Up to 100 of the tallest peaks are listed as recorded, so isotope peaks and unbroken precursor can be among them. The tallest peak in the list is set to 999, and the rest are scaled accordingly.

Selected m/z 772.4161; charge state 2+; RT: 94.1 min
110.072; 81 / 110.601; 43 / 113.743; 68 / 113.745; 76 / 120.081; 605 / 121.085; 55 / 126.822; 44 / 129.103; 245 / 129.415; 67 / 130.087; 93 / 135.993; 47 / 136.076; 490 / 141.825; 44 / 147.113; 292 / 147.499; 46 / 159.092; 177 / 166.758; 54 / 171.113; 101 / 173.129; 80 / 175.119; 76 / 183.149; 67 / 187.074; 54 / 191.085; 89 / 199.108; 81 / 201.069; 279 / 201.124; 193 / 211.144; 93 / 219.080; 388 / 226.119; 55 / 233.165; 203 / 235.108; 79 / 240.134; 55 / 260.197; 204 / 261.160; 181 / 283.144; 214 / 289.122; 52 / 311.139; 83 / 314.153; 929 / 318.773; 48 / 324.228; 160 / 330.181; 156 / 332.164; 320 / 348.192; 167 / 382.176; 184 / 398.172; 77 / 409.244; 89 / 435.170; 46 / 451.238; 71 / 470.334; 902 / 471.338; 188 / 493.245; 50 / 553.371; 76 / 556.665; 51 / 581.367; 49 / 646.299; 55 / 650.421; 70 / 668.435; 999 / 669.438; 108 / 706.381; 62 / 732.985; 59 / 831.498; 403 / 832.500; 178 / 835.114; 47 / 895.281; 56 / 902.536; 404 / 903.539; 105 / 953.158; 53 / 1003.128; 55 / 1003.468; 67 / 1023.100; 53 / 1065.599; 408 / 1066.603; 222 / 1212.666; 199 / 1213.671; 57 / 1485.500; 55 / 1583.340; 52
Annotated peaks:
mz,ion
120.081,immonium F
121.085,immonium F 13C
129.103,y1-H2O
130.087,y1-NH3
136.076,immonium Y
147.113,y1
171.113,internal-PT-CO
173.129,internal-SL-CO
183.149,internal-PL-CO
191.085,a2
199.108,internal-PT
201.069,b2-H2O
201.124,internal-SL
211.144,internal-PL
219.080,b2
233.165,internal-LF-CO
235.108,internal-YA
260.197,y2
261.160,internal-LF
283.144,internal-FY-CO
311.139,internal-FY
314.153,b3-H2O
324.228,internal-PLL
330.181,internal-SLF-H2O
332.164,b3
348.192,internal-SLF
382.176,internal-FYA
398.172,internal-YAY
409.244,internal-PTPL
470.334,y4
471.338,y4 13C
553.371,y5-H2O
650.421,y6-H2O
668.435,y6
669.438,y6 13C
831.498,y7
832.500,y7 13C
902.536,y8
903.539,y8 13C
1065.599,y9
1066.603,y9 13C
1212.666,y10
1213.671,y10 13C
Interpretation: MSLFYAYPTPLLK
Confidence: near certain, 99%
Precursor error: +1.3 ppm | Intensity explained: 84%

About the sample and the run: Protein digestion was performed with trypsin. Mass spectrometer: Q Exactive.